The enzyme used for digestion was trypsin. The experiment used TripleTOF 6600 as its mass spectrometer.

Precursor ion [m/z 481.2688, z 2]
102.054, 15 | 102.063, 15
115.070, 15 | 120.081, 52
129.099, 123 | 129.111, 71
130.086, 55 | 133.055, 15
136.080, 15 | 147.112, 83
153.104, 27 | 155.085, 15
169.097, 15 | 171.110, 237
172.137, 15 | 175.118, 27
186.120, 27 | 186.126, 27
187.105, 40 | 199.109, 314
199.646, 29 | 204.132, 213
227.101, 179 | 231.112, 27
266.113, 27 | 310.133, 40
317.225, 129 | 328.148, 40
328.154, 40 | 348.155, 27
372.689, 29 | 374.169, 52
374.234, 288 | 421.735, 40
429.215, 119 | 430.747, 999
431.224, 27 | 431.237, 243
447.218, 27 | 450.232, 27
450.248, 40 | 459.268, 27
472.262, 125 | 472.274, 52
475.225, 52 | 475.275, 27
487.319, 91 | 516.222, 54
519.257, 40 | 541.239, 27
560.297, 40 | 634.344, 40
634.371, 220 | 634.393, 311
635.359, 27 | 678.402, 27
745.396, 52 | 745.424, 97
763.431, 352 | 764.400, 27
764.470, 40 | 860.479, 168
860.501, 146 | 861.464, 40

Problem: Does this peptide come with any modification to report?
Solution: The answer is no.

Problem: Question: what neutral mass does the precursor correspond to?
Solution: 960.523 Da, from (m/z − 1.00728) × 2.

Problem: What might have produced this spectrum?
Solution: TPEFLGLGK (0.90)

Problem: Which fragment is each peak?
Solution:
m/z 147.112: y1
m/z 204.132: y2
m/z 317.225: y3
m/z 374.234: y4
m/z 487.319: y5
m/z 634.393: y6
m/z 763.431: y7
m/z 860.479: y8
m/z 430.747: y8^2
m/z 199.109: b2
m/z 328.148: b3
m/z 475.225: b4
m/z 129.099: y1-18
m/z 130.086: y1-17
m/z 186.120: y2-18
m/z 187.105: y2-17
m/z 745.424: y7-18
m/z 421.735: y8-18^2
m/z 310.133: b3-18
m/z 171.110: a2
m/z 447.218: a4
m/z 472.262: precursor-18^2
m/z 227.101: int PE
m/z 374.169: int PEF
m/z 102.054: immonium E
m/z 120.081: immonium F

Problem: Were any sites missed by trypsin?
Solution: No.

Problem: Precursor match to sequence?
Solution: From the calculated m/z, 481.2713, an error of -5.2 ppm follows.

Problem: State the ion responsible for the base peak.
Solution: What appears at m/z 430.747 is y8^2, namely the last 8 residues (PEFLGLGK), charge 2+.